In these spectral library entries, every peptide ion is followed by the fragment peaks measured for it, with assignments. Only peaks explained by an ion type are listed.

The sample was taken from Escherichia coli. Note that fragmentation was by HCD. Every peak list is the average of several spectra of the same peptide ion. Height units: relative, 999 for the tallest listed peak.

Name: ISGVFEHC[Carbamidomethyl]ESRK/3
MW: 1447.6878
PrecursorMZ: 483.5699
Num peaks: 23
102.055 133 imm E
110.072 515 imm H
120.081 272 imm F
129.102 906 y1-H2O+
130.086 286 y1-NH3+
147.113 363 y1+
173.129 336 a2+
201.123 237 b2+
240.135 75 b3-H2O+
258.146 90 b3+
390.246 87 y3+
408.692 176 y6++
464.210 63 y7-H2O++
546.748 312 y8++
596.283 92 y9++
624.794 413 y10++
659.307 119 y11-H2O++
668.309 999 y11++
679.320 192 y5+
816.377 228 y6+
817.367 88 y6+ M+1
945.422 103 y7+
1092.490 104 y8+
ID confidence: 99%